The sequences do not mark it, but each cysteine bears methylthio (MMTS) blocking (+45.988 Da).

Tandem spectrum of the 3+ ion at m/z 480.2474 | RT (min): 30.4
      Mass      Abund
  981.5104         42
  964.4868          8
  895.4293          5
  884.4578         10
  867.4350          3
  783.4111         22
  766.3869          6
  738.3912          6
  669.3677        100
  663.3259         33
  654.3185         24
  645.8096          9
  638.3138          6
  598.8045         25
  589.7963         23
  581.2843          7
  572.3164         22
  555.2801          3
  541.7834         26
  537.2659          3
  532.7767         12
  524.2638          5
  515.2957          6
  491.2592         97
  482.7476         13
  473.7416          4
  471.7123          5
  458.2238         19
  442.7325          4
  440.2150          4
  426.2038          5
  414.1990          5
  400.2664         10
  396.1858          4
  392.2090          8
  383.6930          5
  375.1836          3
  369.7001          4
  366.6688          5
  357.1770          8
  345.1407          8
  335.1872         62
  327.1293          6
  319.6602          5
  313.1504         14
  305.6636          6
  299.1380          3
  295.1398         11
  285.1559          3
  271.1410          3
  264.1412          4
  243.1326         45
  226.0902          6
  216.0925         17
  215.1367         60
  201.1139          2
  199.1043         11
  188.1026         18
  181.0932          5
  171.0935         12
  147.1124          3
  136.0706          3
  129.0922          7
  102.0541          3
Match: IENTPTNPGDRPK [99%]
PTMs: none
Calculated monoisotopic mass: 1437.7212 Da
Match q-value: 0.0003
Source protein: Peptidyl-prolyl cis-trans isomerase (HPBE_LOCUS18682, A0A183G9Q2)
Protein's organism: Heligmosomoides polygyrus
Measured neutral mass: 1437.720 Da
Order not shown by the fragments: R11-P12
Fragment assignments: 102.0541 (E immonium), 147.1124 (y1), 215.1367 (a2), 243.1326 (b2), 295.1398 (int(NTP-H2O)), 313.1504 (int(NTP)), 327.1293 (int(ENT-H2O)), 335.1872 (y6++), 345.1407 (int(ENT)), 357.1770 (b3), 383.6930 (y7-NH3++), 392.2090 (y7++), 400.2664 (y3), 414.1990 (int(NTPT)), 440.2150 (b4-H2O), 442.7325 (y8++), 458.2238 (b4), 482.7476 (y9-NH3++), 491.2592 (y9++), 515.2957 (y4), 532.7767 (y10-H2O++), 537.2659 (b5-H2O), 541.7834 (y10++), 555.2801 (b5), 572.3164 (y5), 589.7963 (y11-H2O++), 598.8045 (y11++), 638.3138 (b6-H2O), 654.3185 (y12-H2O++), 663.3259 (y12++), 669.3677 (y6), 766.3869 (y7-NH3), 783.4111 (y7), 884.4578 (y8), 964.4868 (y9-NH3), 981.5104 (y9)

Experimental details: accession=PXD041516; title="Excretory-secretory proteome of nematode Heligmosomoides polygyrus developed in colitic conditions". Species: Heligmosomoides polygyrus bakeri. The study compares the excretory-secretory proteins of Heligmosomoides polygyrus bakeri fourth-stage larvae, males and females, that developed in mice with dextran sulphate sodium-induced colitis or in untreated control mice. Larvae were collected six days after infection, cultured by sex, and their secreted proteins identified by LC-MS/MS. Protease used: trypsin. Tandem mass spectra were obtained on LTQ Orbitrap Elite.